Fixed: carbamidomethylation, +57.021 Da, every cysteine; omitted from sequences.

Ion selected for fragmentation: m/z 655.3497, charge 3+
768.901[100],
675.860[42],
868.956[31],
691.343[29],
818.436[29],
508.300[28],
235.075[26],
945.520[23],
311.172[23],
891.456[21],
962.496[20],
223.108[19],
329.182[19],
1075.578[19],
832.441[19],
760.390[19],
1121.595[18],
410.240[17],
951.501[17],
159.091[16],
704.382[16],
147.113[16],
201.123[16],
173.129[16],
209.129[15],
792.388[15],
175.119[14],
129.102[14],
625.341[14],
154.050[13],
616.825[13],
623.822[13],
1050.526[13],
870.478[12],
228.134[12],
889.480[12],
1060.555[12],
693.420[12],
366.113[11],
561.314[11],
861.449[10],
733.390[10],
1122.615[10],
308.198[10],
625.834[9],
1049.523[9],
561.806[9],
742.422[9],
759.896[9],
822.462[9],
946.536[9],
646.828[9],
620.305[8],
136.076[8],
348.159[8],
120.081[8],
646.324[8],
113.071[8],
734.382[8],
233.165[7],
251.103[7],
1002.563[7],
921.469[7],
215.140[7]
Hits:
  GGITVWTQGLEEGKPVHR (firm)
Calculated mass: 1963.0276 Da; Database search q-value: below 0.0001; Precursor neutral mass: 1963.027 Da; Order taken from the database: G1-I3, G9-L10, G13-K14, P15-H17
Annotated peaks:
  159.091 imm. W
  173.129 int. TV-CO
  175.119 y1
  201.123 int. TV
  215.140 int. IT
  228.134 b3
  311.172 b4-H2O
  329.182 b4
  410.240 b5-H2O
  508.300 y4
  561.314 y10^2
  616.825 y11-NH3^2
  625.341 y11^2
  675.860 y12^2
  693.420 y6
  759.896 y13-H2O^2
  760.390 y13-NH3^2
  768.901 y13^2
  818.436 y14^2
  822.462 y7
  868.956 y15^2
  951.501 y8
  1121.595 y10
Apparently also in the isolation window: SYAQQLTEWGK, 2+, precursor 655.82. Ions: y1 147.113, b2 251.103, y5 620.305, b6 691.343, y6 733.390, b7 792.388, y7 861.449

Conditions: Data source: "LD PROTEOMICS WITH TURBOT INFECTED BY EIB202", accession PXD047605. Derived from Scophthalmus maximus. Recorded for this sample: material: liver lipid droplets; time: 48 hours post-injection; treatment: PBS injection (control). Proteins were cut into peptides with trypsin. Fragmentation by HCD; spectra measured on Q Exactive HF.